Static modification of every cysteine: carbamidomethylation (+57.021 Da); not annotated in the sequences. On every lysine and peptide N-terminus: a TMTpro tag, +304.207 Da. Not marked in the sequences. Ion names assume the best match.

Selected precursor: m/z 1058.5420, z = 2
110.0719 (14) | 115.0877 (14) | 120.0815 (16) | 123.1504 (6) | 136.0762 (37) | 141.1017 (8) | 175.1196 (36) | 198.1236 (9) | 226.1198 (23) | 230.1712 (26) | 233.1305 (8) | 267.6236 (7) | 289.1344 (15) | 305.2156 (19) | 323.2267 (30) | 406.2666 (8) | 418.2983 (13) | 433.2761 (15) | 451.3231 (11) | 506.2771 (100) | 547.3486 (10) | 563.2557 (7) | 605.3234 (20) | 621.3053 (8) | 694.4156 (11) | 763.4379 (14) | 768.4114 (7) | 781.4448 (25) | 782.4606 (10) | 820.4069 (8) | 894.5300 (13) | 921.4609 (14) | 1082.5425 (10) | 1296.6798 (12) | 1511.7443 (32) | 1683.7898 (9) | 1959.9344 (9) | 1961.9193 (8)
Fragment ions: 120.08 -> imm(F) | 175.12 -> y1+ | 289.13 -> y2-NH3+ | 305.22 -> tag ion | 433.28 -> b1+ | 506.28 -> y4+ | 605.32 -> b3+ | 621.31 -> y5+ | 820.41 -> b5+ | 921.46 -> b6+ | 1082.54 -> y9+ | 1296.68 -> y11+ | 1511.74 -> y13+ | 1683.79 -> y15+
Best match: QGDTNTITNVFDTVMR [99%]
PTMs: only the fixed ones
Chemical formula: C83[13C]7H147N23[15N]2O31S
Calculated mass: 2115.0591 Da
Error: +4.9 ppm
Share of listed intensity explained: 49%
Bond coverage: 8 of 15
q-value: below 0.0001
Source protein: Membrane-associated phosphatidylinositol transfer protein 2 (Pitpnm2, Q6ZPQ6)
Residues: 443-458
Observed mass: 2115.069 Da

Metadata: The sample was prepared from Mus musculus. Recorded for this sample: material: medial prefrontal cortex. The proteins underwent trypsin digestion. The instrument in this experiment was Orbitrap Fusion Lumos.